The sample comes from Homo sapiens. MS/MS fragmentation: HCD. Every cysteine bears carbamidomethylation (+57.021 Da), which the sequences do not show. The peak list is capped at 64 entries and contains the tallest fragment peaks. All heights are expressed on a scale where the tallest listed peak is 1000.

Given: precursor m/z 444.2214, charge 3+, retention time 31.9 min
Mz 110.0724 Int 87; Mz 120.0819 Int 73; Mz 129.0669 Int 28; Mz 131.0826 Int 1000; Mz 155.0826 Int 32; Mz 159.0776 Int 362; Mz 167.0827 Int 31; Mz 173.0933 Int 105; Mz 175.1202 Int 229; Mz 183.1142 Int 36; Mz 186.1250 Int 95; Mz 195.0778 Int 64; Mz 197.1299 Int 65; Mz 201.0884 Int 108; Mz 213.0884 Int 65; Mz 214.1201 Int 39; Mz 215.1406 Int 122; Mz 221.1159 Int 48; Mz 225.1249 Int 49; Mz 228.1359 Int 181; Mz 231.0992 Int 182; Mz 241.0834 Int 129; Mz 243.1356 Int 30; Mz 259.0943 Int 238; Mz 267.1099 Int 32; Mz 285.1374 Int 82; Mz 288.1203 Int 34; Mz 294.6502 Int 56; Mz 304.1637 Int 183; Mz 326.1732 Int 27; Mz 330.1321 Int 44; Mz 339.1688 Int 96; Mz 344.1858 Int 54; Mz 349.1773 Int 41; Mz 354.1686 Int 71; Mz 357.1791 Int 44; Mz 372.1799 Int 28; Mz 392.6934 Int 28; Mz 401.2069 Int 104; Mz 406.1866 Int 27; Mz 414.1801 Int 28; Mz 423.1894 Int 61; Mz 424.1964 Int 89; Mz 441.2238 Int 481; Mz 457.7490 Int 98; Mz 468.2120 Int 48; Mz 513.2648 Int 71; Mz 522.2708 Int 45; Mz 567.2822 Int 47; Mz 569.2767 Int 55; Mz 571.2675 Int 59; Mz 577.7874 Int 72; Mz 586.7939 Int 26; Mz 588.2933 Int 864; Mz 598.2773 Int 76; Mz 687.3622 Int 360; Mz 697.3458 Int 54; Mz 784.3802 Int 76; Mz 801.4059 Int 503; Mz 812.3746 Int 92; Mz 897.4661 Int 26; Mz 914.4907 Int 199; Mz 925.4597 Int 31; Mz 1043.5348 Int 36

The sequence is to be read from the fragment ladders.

The precursor ion at m/z 444.2214 carries charge 3+, so its neutral mass is 1329.642 Da.

y series (read from the C-terminus; start 19.018, water plus a proton):
y1 175.1202: +156.1024 = R
y2 304.1637: +129.0435 = E
y3 441.2238: +137.0601 = H
y4 588.2933: +147.0695 = F
y5 687.3622: +99.0689 = V
y6 801.4059: +114.0437 = N
y7 914.4907: +113.0848 = L/I
y8 1043.5348: +129.0441 = E
Final y -> MH+: 287.11 = a gap that may be T + W (this step gives no order)

In the b series, reading runs from the N-terminus and begins at a proton (1.007):
b2 159.0776: +158.0703 = a gap that may be A + S, or G + T (this step gives no order)
b3 288.1203: +129.0427 = E

These singly charged ions give only part of the sequence: (158.0703 Da)EELNVFHER. Leu and Ile weigh the same, so both are written L.

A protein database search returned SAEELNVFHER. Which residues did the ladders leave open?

- SA: calculated 158.069, observed 158.0703
The peptide's calculated mass is 1329.631 Da.

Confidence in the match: 99%
Ions assigned:
* 131.0826 = a2+
* 588.2933 = y4+
* 801.4059 = y6+
* 441.2238 = y3+
* 159.0776 = b2+
* 687.3622 = y5+
* 259.0943 = internal EE
* 175.1202 = y1+
* 914.4907 = y7+
* 304.1637 = y2+
* 231.0992 = internal EE-CO
* 228.1359 = internal LN
* 241.0834 = internal EE-H2O
* 215.1406 = internal EL-CO
* 201.0884 = internal AE
* 173.0933 = internal AE-CO
* 401.2069 = y6++
* 457.7490 = y7++
* 339.1688 = internal ELN-H2O
* 186.1250 = internal NV-CO
* 424.1964 = y3-NH3+
* 110.0724 = imm(H)
* 285.1374 = internal FH
* 784.3802 = y6-NH3+
* 120.0819 = imm(F)
* 577.7874 = y9-H2O++
* 354.1686 = internal EEL-H2O
* 513.2648 = y8-H2O++
* 571.2675 = y4-NH3+
* 294.6502 = y4++
* 344.1858 = y5++
* 225.1249 = internal EL-H2O
* 221.1159 = y3++
* 522.2708 = y8++
* 330.1321 = internal AEE
* 357.1791 = internal ELN
* 214.1201 = internal NV
* 1043.5348 = y8+
* 288.1203 = b3+
* 267.1099 = internal HE
* 243.1356 = internal EL
* 414.1801 = internal FHE
* 392.6934 = y6-NH3++
* 372.1799 = internal EEL
* 586.7939 = y9++
* 897.4661 = y7-NH3+